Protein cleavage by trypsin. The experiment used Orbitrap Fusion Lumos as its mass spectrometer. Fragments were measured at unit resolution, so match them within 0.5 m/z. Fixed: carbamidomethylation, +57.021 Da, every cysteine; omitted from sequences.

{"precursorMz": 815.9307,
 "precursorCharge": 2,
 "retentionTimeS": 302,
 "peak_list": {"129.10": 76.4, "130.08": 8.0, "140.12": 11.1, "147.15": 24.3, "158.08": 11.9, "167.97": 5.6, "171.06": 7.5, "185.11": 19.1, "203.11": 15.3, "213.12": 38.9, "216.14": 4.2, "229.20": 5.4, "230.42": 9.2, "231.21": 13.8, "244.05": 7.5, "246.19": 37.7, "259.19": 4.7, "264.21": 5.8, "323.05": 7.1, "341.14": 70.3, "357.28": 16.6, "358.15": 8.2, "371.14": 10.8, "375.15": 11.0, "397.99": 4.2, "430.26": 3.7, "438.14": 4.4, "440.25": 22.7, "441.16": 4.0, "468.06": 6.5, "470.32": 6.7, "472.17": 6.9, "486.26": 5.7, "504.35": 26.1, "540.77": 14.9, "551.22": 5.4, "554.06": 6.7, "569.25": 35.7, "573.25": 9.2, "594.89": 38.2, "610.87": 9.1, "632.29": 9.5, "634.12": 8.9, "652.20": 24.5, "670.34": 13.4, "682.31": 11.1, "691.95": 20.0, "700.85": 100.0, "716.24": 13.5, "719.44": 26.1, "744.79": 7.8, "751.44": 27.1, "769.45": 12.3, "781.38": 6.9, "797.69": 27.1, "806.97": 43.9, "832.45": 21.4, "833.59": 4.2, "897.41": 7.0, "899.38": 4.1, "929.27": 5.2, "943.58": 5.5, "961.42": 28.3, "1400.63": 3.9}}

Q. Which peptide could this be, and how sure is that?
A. ETPDKVELSKEEVK
Confidence in the match: 99%

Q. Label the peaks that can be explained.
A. 129.10 y1-H2O, 147.15 y1, 203.11 a2, 213.12 b2-H2O, 229.20 y2-NH3, 231.21 b2, 246.19 y2, 357.28 y3-H2O, 375.15 y3, 486.26 y4-H2O, 504.35 y4, 594.89 y10++, 632.29 y5, 652.20 b6-H2O or y11++, 670.34 b6, 691.95 y12-H2O++, 700.85 y12++, 719.44 y6, 751.44 y13++, 781.38 b7-H2O, 806.97 prec-H2O++, 832.45 y7, 833.59 y7 isotope, 943.58 y8-H2O, 961.42 y8

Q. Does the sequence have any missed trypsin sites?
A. 2 found, after K5 and K10.